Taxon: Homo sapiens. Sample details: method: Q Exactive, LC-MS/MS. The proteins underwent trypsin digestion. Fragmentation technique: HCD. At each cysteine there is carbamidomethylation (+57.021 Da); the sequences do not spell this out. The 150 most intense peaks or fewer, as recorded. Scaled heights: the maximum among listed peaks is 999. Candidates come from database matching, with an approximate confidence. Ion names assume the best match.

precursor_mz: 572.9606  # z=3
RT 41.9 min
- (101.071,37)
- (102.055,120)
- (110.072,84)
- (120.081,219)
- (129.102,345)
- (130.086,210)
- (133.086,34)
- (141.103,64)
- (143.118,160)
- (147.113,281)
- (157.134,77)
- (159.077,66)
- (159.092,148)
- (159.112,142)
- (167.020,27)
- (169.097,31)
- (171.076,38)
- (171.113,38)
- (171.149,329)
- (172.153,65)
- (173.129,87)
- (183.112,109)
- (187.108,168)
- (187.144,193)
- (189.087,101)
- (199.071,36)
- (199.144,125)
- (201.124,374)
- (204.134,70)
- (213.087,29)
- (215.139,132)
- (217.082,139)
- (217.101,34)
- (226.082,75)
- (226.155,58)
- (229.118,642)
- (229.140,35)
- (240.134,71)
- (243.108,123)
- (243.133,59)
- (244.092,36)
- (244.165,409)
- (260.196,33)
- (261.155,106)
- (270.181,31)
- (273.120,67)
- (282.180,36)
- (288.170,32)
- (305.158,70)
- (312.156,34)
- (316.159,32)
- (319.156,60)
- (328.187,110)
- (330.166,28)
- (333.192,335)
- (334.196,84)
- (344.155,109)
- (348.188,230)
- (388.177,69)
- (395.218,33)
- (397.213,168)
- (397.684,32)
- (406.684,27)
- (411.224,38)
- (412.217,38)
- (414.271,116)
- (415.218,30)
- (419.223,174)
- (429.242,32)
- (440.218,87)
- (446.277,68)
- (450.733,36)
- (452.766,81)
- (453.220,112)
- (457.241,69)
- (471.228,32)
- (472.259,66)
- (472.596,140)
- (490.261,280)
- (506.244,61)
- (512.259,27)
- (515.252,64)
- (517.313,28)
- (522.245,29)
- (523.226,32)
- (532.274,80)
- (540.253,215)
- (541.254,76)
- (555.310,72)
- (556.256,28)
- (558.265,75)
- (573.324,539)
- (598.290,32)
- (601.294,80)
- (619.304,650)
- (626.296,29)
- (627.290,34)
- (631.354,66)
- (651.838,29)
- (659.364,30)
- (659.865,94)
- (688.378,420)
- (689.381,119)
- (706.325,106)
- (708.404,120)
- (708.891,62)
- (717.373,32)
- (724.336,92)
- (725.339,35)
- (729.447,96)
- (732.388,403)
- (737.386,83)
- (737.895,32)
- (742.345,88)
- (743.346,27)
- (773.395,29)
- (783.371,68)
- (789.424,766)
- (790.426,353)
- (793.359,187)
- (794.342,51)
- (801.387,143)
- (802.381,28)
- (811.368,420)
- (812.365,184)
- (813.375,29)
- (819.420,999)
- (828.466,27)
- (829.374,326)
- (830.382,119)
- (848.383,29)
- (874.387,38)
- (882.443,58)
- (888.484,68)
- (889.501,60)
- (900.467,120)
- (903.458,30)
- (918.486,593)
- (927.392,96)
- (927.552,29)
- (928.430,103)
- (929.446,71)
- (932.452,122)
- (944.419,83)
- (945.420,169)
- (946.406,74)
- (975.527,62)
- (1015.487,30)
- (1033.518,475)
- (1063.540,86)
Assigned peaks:
* 147.113 = y1 +K
* 333.192 = y2 +W
* 446.277 = y3 +L
* 517.313 = y4 +A
* 631.354 = y5 +N
* 688.378 = y6 +G
* 789.424 = y7 +T
* 395.218 = y7^2
* 888.484 = y8 +V
* 975.527 = y9 +S
* 737.386 = y14^2
* 244.092 = b2 +EN
* 471.228 = b4 +AR
* 558.265 = b5 +S
* 742.345 = b7 +PS
* 829.374 = b8 +S
* 928.430 = b9 +V
* 515.252 = b10^2 +T
* 129.102 = y1-H2O
* 130.086 = y1-NH3
* 316.159 = y2-NH3
* 429.242 = y3-NH3
* 226.082 = b2-H2O
* 453.220 = b4-H2O
* 540.253 = b5-H2O
* 319.156 = b6-H2O^2
* 724.336 = b7-H2O
* 811.368 = b8-H2O
* 406.684 = b8-NH3^2
* 506.244 = b10-H2O^2
* 627.290 = b13-H2O^2
* 102.055 = a1
* 801.387 = a8
* 243.108 = internal-GNA
* 273.120 = internal-TGN
* 344.155 = internal-TGNA
* 159.092 = immonium W
* 334.196 = y2+i
* 541.254 = b5-H2O+i
* 689.381 = y6+i
* 725.339 = b7-H2O+i
* 743.346 = b7+i
* 790.426 = y7+i
* 812.365 = b8-H2O+i
* 813.375 = b8-H2O+2i
* 830.382 = b8+i
Peptide candidates:
#1 ENARSPSSVTGNALWK (confidence 99%)
Molecular formula: C73H117N23O25
Protein: Telomeric repeat-binding factor 2-interacting protein 1 (TERF2IP, Q9NYB0)
Location: 150-165
Taxon: Homo sapiens
Observed mass: 1715.860 Da
Order not shown by the fragments: E1-N2, A3-R4, P6-S7